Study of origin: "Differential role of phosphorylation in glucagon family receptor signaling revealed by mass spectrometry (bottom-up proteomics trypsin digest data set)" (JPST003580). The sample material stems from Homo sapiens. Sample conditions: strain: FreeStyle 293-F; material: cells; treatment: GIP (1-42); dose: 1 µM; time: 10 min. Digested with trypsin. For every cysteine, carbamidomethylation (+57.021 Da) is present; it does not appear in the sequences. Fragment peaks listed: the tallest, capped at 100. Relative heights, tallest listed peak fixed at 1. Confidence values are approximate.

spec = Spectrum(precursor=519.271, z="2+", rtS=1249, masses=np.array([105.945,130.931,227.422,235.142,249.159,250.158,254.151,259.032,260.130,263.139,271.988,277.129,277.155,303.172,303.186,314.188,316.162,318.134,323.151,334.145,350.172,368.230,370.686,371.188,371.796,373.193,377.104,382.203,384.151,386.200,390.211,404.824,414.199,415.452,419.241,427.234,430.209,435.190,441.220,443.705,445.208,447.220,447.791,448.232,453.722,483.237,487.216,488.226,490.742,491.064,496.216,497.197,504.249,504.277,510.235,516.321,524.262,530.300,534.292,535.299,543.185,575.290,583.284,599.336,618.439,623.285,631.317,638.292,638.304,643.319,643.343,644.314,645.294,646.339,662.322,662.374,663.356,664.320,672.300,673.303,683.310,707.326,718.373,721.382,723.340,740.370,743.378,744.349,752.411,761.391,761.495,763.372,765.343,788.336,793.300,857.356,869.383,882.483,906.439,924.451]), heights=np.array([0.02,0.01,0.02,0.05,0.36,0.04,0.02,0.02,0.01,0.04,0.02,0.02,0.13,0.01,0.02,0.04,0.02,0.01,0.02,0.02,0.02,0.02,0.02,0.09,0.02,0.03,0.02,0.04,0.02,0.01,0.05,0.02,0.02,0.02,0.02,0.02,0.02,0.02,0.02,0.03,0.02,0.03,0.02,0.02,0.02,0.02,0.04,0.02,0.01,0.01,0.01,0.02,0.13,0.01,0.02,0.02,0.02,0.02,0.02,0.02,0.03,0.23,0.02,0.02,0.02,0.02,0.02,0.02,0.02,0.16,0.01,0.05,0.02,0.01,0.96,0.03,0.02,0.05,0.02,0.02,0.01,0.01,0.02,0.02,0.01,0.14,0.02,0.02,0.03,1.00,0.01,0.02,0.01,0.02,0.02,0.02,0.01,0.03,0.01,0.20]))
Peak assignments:
- y4, 390.211
- y5 +N, 504.249
- y6 +A, 575.290
- y7 +S, 662.322
- y8 +V, 761.391
- y9 +Y, 924.451
- b2 +IY, 277.155
- b5 +VSA, 534.292
- y7-H2O, 644.314
- y7-NH3, 645.294
- y7-NH3++, 323.151
- y8-H2O, 743.378
- y9-H2O, 906.439
- y9-H2O++, 453.722
- b6-NH3, 631.317
- a2, 249.159
- int(YV), 263.139
- int(YVS), 350.172
Sequence: IYVSANSGAR (confidence 99%)
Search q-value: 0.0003
Source protein: Acetyl-CoA carboxylase 1 (ACACA, Q13085)
Location: 1714-1723